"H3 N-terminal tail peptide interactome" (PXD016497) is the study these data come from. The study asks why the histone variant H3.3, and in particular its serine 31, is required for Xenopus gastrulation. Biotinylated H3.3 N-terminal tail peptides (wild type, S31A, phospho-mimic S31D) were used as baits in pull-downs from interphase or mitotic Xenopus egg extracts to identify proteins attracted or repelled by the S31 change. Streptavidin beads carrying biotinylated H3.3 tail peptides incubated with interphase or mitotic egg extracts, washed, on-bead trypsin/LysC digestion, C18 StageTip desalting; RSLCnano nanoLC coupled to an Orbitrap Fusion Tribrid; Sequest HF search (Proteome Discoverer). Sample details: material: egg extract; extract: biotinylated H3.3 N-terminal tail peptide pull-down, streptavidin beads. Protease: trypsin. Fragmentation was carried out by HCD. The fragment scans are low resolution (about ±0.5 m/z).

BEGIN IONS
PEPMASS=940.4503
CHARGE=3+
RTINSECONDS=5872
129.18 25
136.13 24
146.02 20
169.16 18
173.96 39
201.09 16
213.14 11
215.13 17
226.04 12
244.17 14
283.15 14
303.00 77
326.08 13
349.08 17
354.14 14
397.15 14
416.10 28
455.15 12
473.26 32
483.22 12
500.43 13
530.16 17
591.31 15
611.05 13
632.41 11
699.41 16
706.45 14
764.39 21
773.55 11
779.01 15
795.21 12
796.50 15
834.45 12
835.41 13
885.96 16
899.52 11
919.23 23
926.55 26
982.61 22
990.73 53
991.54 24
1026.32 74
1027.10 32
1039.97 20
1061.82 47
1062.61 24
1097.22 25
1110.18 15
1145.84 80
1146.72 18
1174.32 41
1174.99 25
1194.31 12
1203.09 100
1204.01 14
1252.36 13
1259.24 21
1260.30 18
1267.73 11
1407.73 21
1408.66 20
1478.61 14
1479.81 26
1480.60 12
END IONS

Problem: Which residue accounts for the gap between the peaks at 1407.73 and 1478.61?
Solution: The match is alanine (A): gap 70.88, residue mass 71.04.

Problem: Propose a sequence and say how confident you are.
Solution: {"(+42.01)-MELGGPAAAGDTDIAGQQLFKDELSDK": 0.99}

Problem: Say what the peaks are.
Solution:
- 349.08: y3+
- 591.31: y5+
- 834.45: y7+
- 1407.73: y12+
- 1478.61: y13+
- 796.50: y14++
- 990.73: y18++
- 1026.32: y19++
- 1061.82: y20++
- 1097.22: y21++
- 1145.84: y22++
- 1174.32: y23++
- 1259.24: y25++
- 173.96: b1+
- 303.00: b2+
- 416.10: b3+
- 473.26: b4+
- 530.16: b5+
- 455.15: b4-H2O+
- 146.02: a1+
- 1408.66: y12+ isotope

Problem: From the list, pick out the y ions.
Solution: y3, y5, y7, y12, y13, y14, y18, y19, y20, y21, y22, y23 and y25.